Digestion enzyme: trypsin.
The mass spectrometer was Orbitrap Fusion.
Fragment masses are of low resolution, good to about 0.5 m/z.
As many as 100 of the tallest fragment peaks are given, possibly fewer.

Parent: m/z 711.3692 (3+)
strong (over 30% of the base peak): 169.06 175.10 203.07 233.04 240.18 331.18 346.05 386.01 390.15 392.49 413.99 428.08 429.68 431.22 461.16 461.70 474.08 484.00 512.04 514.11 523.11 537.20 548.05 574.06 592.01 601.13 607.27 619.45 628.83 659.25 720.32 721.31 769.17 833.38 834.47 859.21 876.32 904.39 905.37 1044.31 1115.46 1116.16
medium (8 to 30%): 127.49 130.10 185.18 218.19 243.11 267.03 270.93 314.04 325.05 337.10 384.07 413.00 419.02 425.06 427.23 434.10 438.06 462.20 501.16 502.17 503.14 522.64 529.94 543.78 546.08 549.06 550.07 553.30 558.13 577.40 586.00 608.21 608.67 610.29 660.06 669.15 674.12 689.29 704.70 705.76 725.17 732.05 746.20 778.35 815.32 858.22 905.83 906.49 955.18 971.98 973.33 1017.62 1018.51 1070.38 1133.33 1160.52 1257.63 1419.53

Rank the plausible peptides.
- AMDDDINTPAALAILFELAK (0.99)

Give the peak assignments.
b2 = 203.07, y2 = 218.19, y3 = 331.18, b10²⁺ = 523.11, b5 = 548.05, b11²⁺ = 558.13, y5 = 607.27, y5+i = 608.21, y12²⁺ = 628.83, y6 = 720.32, y6+i = 721.31, y7 = 833.38, y7+i = 834.47, b8-H2O = 858.22, b8-NH3 = 859.21, b8 = 876.32, y8 = 904.39, b9 = 973.33, y9 = 1017.62, b10 = 1044.31, b11 = 1115.46